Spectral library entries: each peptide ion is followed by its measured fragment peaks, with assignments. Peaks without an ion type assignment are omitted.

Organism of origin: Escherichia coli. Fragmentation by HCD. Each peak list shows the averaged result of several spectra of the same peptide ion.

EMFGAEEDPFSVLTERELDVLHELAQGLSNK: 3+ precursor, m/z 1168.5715
(1298.198,100) y23(2+)
(261.091,40) b2
(1548.773,36) y28(2+)
(1484.745,32) y26(2+)
(1355.705,29) y24(2+)
(447.171,28) b4-18
(1420.224,27) y25(2+)
(1096.578,25) y10
(1308.723,21) y12
(1289.671,21) y23-17(2+)
(959.516,20) y9
(1081.877,19) y29(3+)
(1162.573,18) prec-18(3+)
(717.390,18) y7
(1520.277,16) y27(2+)
(390.149,16) b3-18
(830.474,16) y8
(518.294,15) y5
(518.206,15) b5-18
(1411.712,14) y25-17(2+)
(1209.653,14) y11
(405.178,13) FGAE internal
(1475.745,12) y26-18(2+)
(348.190,11) y3
(536.219,10) b5
(548.792,9) y10(2+)
(258.109,9) GAE internal
(276.135,8) FGA internal
(261.157,8) y2
How sure: firm

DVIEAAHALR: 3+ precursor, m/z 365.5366
(86.097,100) L/I immonium
(187.108,84) a2
(638.374,25) y6
(215.139,20) IE-28 internal
(175.119,16) y1
(375.207,16) y7-18(2+)
(110.072,15) H immonium
(248.654,15) y4(2+)
(359.240,14) y3
(767.417,14) y7
(243.134,14) IE internal
(496.300,12) y4
(567.337,9) y5
(319.691,9) y6(2+)
(215.103,9) b2
(384.212,7) y7(2+)
(284.172,6) y5(2+)
(288.203,5) y2
(84.045,5) E-18 immonium
(440.755,4) y8(2+)
(314.172,4) IEA internal
(88.040,4) a1
(102.056,4) E immonium
(157.134,3) AL-28 internal
(173.093,3) EA-28 internal
(158.093,3) y1-17
(201.087,2) EA internal
(112.088,2) R-17 immonium
(351.178,2) AAHA internal
(185.129,2) AL internal
(183.077,1) EA-18 internal
How sure: firm

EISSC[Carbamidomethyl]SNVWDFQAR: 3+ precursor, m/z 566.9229
(636.311,100) y5
(159.092,95) W immonium
(822.389,92) y6
(521.283,80) y4
(215.139,63) a2
(120.081,49) F immonium
(175.119,44) y1
(312.155,19) b3-18
(243.134,19) b2
(133.043,18) C(cam) immonium
(201.123,17) IS internal
(374.215,16) y3
(225.123,16) b2-18
(246.156,15) y2
(235.108,11) DF-28 internal
(276.134,11) FQ internal
(921.456,10) y7
(362.112,8) C[Carbamidomethyl]SN internal
(403.185,8) y6-17(2+)
(202.083,8) SN internal
(263.102,8) DF internal
(158.092,8) y1-17
(399.187,7) b4-18
(173.128,7) IS-28 internal
(302.114,7) WD internal
(183.113,6) IS-18 internal
(301.151,6) SNV internal
How sure: firm

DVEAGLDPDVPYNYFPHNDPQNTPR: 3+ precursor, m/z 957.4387
(712.373,100) y6
(1175.554,88) y10
(930.426,68) y15(2+)
(1086.000,60) y18(2+)
(215.102,43) b2
(344.145,40) b3
(472.203,25) b5
(1859.847,22) y15
(1322.623,22) y11
(979.960,19) y16(2+)
(328.113,15) DPD internal
(415.182,14) b4
(286.139,13) GLD internal
(1143.511,12) y19(2+)
(375.166,12) PYN internal
(538.228,11) PYNY internal
(1485.691,10) y12
(1077.489,10) y18-17(2+)
(585.287,10) b6
(941.442,9) y8
(427.182,9) DPDV internal
(272.171,9) y2
(827.399,8) y7
(588.282,7) y10(2+)
(921.915,7) y15-17(2+)
(1228.571,7) y21(2+)
(557.293,6) a6
(686.305,6) PDVPYN internal
(258.107,6) EAG internal
(700.313,6) b7
(1599.730,6) y13
(444.208,5) a5
(201.087,5) EA internal
(800.364,5) y13(2+)
(242.150,5) AGL internal
(1158.530,4) y10-17
(1135.004,4) y19-17(2+)
(1037.475,4) y17(2+)
(373.218,4) y3
How sure: firm

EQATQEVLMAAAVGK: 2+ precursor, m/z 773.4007
(240.098,100) b2-18
(258.109,64) b2
(129.103,55) y1-18
(204.135,54) y2
(311.136,43) b3-18
(147.113,39) y1
(760.440,38) y8
(647.357,31) y7
(303.204,29) y3
(516.315,28) y6
(230.114,28) a2
(988.552,28) y10
(171.113,28) AV internal
(374.241,27) y4
(201.124,27) EV-28 internal
(412.182,26) b4-18
(859.510,25) y9
(200.104,24) QA internal
(445.279,23) y5
(229.118,21) EV internal
(155.082,20) AT-18 internal
(143.119,19) AV-28 internal
(130.087,19) y1-17
(1116.612,19) y11
(187.108,17) y2-17
(241.082,17) b2-17
(186.124,17) y2-18
(669.284,16) b6-18
(329.147,16) b3
(1217.655,16) y12
(359.158,15) TQE internal
(173.092,15) AT internal
(430.194,13) b4
(145.098,12) AT-28 internal
(357.178,11) QEV internal
(228.135,10) AVG internal
(540.242,10) b5-18
How sure: firm